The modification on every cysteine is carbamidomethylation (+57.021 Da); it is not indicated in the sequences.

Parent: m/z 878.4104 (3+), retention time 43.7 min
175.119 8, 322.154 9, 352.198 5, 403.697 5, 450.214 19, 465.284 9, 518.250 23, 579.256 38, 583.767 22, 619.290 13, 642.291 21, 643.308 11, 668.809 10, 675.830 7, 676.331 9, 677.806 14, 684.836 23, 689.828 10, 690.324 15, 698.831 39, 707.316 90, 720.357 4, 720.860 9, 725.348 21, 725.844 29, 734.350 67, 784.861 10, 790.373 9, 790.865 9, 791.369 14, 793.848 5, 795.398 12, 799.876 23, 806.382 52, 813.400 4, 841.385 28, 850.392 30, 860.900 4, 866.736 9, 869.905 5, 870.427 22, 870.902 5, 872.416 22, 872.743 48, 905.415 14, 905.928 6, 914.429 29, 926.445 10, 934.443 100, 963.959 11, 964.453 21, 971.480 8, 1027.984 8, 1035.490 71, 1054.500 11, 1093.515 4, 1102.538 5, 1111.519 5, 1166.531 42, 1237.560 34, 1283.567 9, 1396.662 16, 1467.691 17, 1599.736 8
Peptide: LTHIGSGEMGAGDGLAMTGAVQEQM[Oxidation]R
Reliability: confident
Molecular formula: C106H177N33O39S3
Share of listed intensity explained: 88%
Cleavages seen: 17 of 25
Source protein: CDC42 small effector protein 1 (CDC42SE1, Q9NRR8)
Observed mass: 2632.209 Da
Fragment assignments:
  175.119 y1
  322.154 y2
  352.198 b3
  403.697 y6²⁺
  450.214 y3
  465.284 b4
  518.250 y9²⁺
  579.256 y4
  583.767 y10²⁺
  619.290 y11²⁺
  642.291 b14²⁺
  675.830 y12²⁺
  676.331 y12²⁺+i
  689.828 b15-H2O²⁺
  690.324 b15-H2O²⁺+i
  698.831 b15²⁺
  707.316 y5
  725.348 b16-H2O²⁺
  725.844 b16-H2O²⁺+i
  734.350 b16²⁺
  790.373 y15²⁺
  790.865 b17-H2O²⁺
  791.369 b17-H2O²⁺+i
  795.398 b8
  799.876 b17²⁺
  806.382 y6
  841.385 b18-H2O²⁺
  850.392 b18²⁺
  869.905 b19-H2O²⁺
  872.416 precursor-H2O³⁺
  872.743 precursor-NH3³⁺
  905.415 b20-H2O²⁺
  914.429 b20²⁺
  926.445 b9
  934.443 y8
  963.959 b21²⁺
  964.453 b21²⁺+i
  1027.984 b22²⁺
  1035.490 y9
  1054.500 b11
  1093.515 b12-H2O
  1102.538 y10-CH4SO
  1111.519 b12
  1166.531 y10
  1237.560 y11
  1283.567 b14
  1396.662 b15
  1467.691 b16

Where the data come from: The biological source of the sample is Homo sapiens. Frag. method: HCD.